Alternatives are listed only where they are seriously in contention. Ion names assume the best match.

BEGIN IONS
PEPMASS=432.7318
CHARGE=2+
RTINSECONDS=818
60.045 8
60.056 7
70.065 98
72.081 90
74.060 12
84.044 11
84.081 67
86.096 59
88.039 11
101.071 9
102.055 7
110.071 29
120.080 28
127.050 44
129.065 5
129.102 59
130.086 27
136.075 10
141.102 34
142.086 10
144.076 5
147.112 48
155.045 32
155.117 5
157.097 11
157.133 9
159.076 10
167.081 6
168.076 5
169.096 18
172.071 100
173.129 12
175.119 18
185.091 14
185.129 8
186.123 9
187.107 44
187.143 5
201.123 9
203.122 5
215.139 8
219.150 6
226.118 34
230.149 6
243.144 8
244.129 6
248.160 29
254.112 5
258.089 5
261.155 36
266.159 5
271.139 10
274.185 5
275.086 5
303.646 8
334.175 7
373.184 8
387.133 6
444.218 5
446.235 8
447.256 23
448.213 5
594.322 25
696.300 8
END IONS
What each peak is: 147.112 y1 +K; 261.155 y2 +N; 447.256 y3 +K(+58.01); 594.322 y4 +F; 172.071 b2 +GN; 271.139 b3 +V; 129.102 y1-18; 130.086 y1-17; 244.129 y2-17; 155.045 b2-17; 254.112 b3-17; 144.076 a2; 243.144 a3; 72.081 imm. V; 84.081 imm. K-17; 120.080 imm. F
Top candidate: GNVFK(+58.01)NK [75%]; none of these [25%]
Neutral mass: 863.449 Da

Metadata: Organisms in this study: Caenorhabditis elegans and Homo sapiens. Proteolysis: trypsin. Tandem mass spectra were obtained on Q Exactive HF by means of HCD fragmentation.